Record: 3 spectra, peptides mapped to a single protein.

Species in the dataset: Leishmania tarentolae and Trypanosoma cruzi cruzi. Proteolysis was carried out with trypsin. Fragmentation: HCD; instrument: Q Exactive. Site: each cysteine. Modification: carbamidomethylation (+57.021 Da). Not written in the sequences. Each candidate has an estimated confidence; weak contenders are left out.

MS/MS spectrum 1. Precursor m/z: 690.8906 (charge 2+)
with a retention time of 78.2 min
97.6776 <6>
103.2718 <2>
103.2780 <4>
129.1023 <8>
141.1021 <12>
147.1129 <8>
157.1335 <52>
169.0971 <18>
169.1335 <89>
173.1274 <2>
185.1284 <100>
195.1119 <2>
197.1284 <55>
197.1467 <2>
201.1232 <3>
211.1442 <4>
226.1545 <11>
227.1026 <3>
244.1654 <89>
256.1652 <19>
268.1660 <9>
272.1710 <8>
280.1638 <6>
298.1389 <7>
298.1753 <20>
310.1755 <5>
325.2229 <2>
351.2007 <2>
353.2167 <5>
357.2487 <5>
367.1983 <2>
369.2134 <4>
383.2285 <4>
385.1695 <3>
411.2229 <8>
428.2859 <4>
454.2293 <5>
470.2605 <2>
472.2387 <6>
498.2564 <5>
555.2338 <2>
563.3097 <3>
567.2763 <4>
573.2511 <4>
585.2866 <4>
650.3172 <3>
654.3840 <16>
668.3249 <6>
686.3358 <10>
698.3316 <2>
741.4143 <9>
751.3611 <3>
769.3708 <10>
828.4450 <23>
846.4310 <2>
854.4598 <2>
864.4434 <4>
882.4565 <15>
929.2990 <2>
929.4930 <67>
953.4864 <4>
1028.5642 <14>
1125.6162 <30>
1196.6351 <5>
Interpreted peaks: 147.11 = y(1) | 244.17 = y(2) | 357.25 = y(3) | 428.29 = y(4) | 654.38 = y(6) | 741.41 = y(7) | 828.45 = y(8) | 929.49 = y(9) | 1028.56 = y(10) | 1125.62 = y(11) | 563.31 = y(11)++ | 185.13 = b(2) | 256.17 = b(3) | 353.22 = b(4) | 953.49 = b(10) | 129.10 = y(1)-H2O | 226.15 = y(2)-H2O | 157.13 = a(2) | 325.22 = a(4) | 141.10 = internal AP-CO | 169.10 = internal AP | 169.13 = internal PV-CO | 173.13 = internal VT-CO | 197.13 = internal PV | 201.12 = internal VT | 211.14 = internal IP | 227.10 = internal PE | 268.17 = internal APV | 280.16 = internal PVT-H2O | 298.14 = internal PEA | 298.18 = internal PVT | 369.21 = internal APVT | 385.17 = internal SPEA | 411.22 = internal PEAI | 472.24 = internal PVTSS
Top candidate: ALAPVTSSPEAIPK
Certainty: high, 99%

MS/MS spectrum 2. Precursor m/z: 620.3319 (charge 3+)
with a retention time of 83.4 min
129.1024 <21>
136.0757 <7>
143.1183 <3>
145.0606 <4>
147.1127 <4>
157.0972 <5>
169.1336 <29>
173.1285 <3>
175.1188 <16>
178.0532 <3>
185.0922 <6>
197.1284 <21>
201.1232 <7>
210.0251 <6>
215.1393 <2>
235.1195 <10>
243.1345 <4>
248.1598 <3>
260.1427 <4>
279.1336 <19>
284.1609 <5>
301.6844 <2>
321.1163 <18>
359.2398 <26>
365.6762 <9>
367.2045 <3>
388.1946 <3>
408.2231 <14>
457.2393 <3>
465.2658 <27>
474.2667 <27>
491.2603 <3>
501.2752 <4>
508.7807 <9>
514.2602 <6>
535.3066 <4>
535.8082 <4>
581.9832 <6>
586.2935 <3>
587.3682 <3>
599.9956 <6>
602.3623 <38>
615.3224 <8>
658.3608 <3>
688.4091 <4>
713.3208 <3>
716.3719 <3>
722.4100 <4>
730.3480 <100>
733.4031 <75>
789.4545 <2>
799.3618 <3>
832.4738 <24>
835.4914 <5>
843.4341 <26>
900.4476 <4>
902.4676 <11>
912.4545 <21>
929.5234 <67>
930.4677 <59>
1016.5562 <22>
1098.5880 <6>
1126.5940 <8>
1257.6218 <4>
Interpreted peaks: 175.12 = y(1) | 359.24 = y(3) | 474.27 = y(4) | 602.36 = y(5) | 301.68 = y(5)++ | 733.40 = y(6) | 367.20 = y(6)++ | 832.47 = y(7) | 929.52 = y(8) | 465.27 = y(8)++ | 1016.56 = y(9) | 508.78 = y(9)++ | 145.06 = b(2) | 388.19 = b(4) | 501.28 = b(5) | 615.32 = b(6) | 730.35 = b(7) | 365.68 = b(7)++ | 843.43 = b(8) | 930.47 = b(9) | 514.26 = b(10)++ | 1126.59 = b(11) | 1257.62 = b(12) | 457.24 = y(4)-NH3 | 716.37 = y(6)-NH3 | 408.22 = y(7)-NH3++ | 713.32 = b(7)-NH3 | 912.45 = b(9)-H2O | 902.47 = a(9) | 1098.59 = a(11) | 157.10 = internal SP-CO | 169.13 = internal PV-CO | 173.13 = internal IS-CO | 185.09 = internal SP | 197.13 = internal PV | 201.12 = internal IS | 260.14 = internal MK | 284.16 = internal SPV
Top candidate: SGSRLNDISPVMKDAIR
Certainty: high, 99%

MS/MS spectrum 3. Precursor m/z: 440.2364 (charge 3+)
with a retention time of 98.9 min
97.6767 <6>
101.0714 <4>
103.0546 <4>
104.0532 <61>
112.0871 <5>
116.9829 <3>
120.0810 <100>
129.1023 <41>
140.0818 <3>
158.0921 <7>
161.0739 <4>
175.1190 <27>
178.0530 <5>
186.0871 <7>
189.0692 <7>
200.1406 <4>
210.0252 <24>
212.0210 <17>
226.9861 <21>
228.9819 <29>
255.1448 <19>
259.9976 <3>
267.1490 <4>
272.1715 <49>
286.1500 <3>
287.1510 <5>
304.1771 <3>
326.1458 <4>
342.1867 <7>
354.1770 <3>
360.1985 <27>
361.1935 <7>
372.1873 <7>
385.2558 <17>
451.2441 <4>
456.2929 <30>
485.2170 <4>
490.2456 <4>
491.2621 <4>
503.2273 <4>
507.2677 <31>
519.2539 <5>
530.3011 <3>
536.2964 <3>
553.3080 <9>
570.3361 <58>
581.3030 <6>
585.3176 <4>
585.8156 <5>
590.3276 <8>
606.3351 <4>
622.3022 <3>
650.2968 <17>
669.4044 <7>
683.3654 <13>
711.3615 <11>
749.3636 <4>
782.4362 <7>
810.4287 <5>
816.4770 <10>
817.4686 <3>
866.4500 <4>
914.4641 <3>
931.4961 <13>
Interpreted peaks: 175.12 = y(1) | 272.17 = y(2) | 385.26 = y(3) | 456.29 = y(4) | 570.34 = y(5) | 669.40 = y(6) | 816.48 = y(7) | 931.50 = y(8) | 530.30 = y(9)++ | 189.07 = b(2) | 503.23 = b(5) | 650.30 = b(6) | 749.36 = b(7) | 158.09 = y(1)-NH3 | 255.14 = y(2)-NH3 | 553.31 = y(5)-NH3 | 585.82 = y(11)-NH3++ | 485.22 = b(5)-H2O | 161.07 = a(2) | 622.30 = a(6) | 186.09 = internal NA | 200.14 = internal AK | 372.19 = internal GAKD | 104.05 = immonium M | 112.09 = immonium R-NH3 | 120.08 = immonium F
Top candidate: MGAKDFVNALPR
Certainty: high, 99%
Probable second peptide in the scan: FFRPYVFGQR (3+, m/z 439.57): 360.20 = y(3) | 451.24 = b(3) | 507.27 = y(4) | 606.34 = y(5) | 711.36 = b(5) | 810.43 = b(6) | 866.45 = y(7)

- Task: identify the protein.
  GTP-binding protein-like protein (LtaPh_2602600, A0A640KJ98, Leishmania tarentolae).

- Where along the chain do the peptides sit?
  ALAPVTSSPEAIPK (53-66), MGAKDFVNALPR (67-78), SGSRLNDISPVMKDAIR (97-113).

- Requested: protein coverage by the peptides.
  43 of 604 amino acid residues (7%).